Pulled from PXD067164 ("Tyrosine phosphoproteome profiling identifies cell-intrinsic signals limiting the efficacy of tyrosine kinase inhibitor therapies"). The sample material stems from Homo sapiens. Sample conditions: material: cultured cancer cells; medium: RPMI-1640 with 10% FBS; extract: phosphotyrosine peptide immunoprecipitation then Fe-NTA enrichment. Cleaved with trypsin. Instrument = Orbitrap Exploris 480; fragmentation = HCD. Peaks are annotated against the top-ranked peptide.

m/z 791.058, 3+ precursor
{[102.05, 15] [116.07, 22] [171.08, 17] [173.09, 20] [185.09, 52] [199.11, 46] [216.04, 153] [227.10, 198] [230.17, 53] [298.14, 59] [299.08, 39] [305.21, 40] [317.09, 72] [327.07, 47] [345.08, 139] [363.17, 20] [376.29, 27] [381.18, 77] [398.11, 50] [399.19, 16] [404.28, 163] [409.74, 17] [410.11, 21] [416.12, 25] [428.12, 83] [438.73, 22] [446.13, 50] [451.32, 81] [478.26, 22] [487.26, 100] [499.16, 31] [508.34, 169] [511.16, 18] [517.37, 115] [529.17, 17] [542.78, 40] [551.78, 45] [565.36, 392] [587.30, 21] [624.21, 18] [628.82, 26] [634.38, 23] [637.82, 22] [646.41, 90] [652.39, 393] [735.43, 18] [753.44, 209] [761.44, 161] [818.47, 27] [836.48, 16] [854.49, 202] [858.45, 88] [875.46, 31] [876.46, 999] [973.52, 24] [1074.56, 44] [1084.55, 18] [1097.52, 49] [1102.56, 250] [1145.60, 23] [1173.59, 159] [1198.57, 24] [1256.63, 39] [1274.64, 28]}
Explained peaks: 451.32 y1+ +K[TMTpro]; 508.34 y2+ +G; 565.36 y3+ +G; 652.39 y4+ +S; 753.44 y5+ +T; 854.49 y6+ +T; 1097.52 y7+ +Y[Phospho]; 1198.57 y8+ +T; 404.28 b1+ +[TMTpro]-V; 517.37 b2+ +L; 646.41 b3+ +E; 761.44 b4+ +D; 876.46 b5+ +D; 973.52 b6+ +P; 1102.56 b7+ +E; 1173.59 b8+ +A; 1274.64 b9+ +T; 634.38 y4-H2O+; 735.43 y5-H2O+; 836.48 y6-H2O+; 858.45 b5-H2O+; 1084.55 b7-H2O+; 1256.63 b9-H2O+; 376.29 a1+; 1074.56 a7+; 1145.60 a8+; 173.09 internal AT; 199.11 internal PE-CO; 227.10 internal PE; 298.14 internal PEA; 317.09 internal TY[Phospho]-CO; 327.07 internal TY[Phospho]-H2O; 345.08 internal TY[Phospho]; 398.11 internal ATY[Phospho]-H2O; 399.19 internal PEAT; 416.12 internal ATY[Phospho]; 428.12 internal TY[Phospho]T-H2O; 446.13 internal TY[Phospho]T; 102.05 E immonium; 216.04 Y(ph) immonium; 305.21 whole tag
Peptide candidates:
  [TMTpro]-VLEDDPEATY[Phospho]TTSGGK[TMTpro] 99%
PTMs: a TMTpro tag on the N-terminus, phosphorylation on Y10 and a TMTpro tag on K16
Theoretical neutral mass: 2370.1489 Da
Matched intensity: 86%
Bond coverage: 15 of 15
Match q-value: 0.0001